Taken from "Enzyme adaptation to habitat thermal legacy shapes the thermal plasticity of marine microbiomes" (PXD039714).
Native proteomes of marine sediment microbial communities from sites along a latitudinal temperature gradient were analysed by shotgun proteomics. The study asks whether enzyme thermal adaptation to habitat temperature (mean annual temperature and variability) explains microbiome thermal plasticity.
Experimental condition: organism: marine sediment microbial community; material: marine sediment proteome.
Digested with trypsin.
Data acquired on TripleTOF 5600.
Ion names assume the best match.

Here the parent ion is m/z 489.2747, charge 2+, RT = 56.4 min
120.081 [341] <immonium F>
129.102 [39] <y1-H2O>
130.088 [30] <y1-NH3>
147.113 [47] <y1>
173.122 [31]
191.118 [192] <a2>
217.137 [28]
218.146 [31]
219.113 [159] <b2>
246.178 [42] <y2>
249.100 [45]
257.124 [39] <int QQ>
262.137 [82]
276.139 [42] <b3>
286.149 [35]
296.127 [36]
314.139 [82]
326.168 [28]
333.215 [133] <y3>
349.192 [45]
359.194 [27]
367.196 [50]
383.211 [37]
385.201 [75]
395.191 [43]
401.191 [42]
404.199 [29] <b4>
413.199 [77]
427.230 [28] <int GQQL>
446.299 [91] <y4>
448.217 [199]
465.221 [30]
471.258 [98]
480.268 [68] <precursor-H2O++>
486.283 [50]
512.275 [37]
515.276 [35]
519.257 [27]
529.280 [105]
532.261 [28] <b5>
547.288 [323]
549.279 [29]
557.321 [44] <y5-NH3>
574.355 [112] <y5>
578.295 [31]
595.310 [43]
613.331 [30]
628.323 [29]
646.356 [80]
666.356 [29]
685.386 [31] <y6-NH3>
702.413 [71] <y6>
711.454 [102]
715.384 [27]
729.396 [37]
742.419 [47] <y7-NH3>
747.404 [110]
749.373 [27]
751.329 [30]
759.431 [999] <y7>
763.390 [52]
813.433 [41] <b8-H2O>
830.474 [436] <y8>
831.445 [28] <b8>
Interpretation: FAGQQLSVK
Confidence: secure, 99%
Other candidates: none in contention
Calculated mass: 976.5342 Da
Mass error: +0.7 ppm
Neutral mass: 976.535 Da